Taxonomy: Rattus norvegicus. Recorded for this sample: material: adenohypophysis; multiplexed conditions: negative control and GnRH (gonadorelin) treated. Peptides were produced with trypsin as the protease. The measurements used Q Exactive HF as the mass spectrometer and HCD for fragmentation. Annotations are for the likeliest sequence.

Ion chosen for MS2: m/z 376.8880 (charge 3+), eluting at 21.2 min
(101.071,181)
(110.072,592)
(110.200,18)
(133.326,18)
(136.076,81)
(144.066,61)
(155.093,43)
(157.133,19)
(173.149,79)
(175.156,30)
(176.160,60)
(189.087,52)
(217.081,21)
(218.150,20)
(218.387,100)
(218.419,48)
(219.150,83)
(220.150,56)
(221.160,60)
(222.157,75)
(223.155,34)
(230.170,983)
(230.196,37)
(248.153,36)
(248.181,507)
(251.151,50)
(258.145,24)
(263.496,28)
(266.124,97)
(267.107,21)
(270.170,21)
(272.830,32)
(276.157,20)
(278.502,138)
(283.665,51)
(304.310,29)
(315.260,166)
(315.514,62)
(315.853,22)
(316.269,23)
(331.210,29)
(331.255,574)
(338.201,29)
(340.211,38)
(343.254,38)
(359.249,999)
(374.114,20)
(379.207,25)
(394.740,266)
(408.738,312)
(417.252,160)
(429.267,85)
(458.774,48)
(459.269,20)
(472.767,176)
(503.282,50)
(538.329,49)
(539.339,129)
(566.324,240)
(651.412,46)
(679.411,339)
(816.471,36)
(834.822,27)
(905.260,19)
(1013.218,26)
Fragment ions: 101.071 = imm. Q, 110.072 = imm. H, 230.170 = intact tag, 283.665 = b4++, 340.211 = b5++, 379.207 = y6++, 429.267 = b3, 538.329 = a4, 566.324 = b4, 651.412 = a5, 679.411 = b5
Leading candidate: (+229.16)-AAGHIFQR (0.80)
Precursor neutral mass: 1127.642 Da